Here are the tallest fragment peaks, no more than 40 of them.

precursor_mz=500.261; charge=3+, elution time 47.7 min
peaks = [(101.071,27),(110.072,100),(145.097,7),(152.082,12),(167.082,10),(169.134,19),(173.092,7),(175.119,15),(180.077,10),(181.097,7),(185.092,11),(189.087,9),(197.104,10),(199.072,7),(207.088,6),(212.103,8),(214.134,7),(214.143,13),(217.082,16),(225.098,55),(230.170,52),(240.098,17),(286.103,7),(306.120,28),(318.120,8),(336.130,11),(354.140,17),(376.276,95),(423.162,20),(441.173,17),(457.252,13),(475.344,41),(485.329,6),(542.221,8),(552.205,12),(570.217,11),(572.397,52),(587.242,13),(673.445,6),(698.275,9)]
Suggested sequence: HSESEQQTPVK[TMT6plex]
Confidence: secure, 99%
Theoretical neutral mass: 1497.7626 Da; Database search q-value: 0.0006; Neutral mass: 1497.761 Da; Stretches of unproven order: H1-S2
Ion assignments: 376.28 is y1, 475.34 is y2, 572.40 is y3, 673.45 is y4, 225.10 is b2, 354.14 is b3, 441.17 is b4, 570.22 is b5, 698.28 is b6, 207.09 is b2-H2O, 336.13 is b3-H2O, 423.16 is b4-H2O, 552.21 is b5-H2O, 197.10 is a2, 542.22 is a5, 189.09 is SE-CO internal, 199.07 is SE-H2O internal, 217.08 is SE internal, 101.07 is imm(Q), 110.07 is imm(H), 230.17 is intact tag

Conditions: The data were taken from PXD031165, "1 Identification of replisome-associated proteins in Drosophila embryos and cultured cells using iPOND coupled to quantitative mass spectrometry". The sample analysed here came from Drosophila melanogaster. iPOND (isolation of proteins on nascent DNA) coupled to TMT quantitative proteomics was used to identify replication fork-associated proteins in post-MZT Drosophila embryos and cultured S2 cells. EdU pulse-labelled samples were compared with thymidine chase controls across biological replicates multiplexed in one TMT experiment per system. Recorded for this sample: material: whole embryos; time: 3-5 h after egg laying (post-MZT); extract: iPOND streptavidin pull-down of EdU-labelled nascent chromatin; multiplexed conditions: EdU pulse and thymidine chase replicates. The proteins were cleaved with trypsin. Fragmentation: HCD.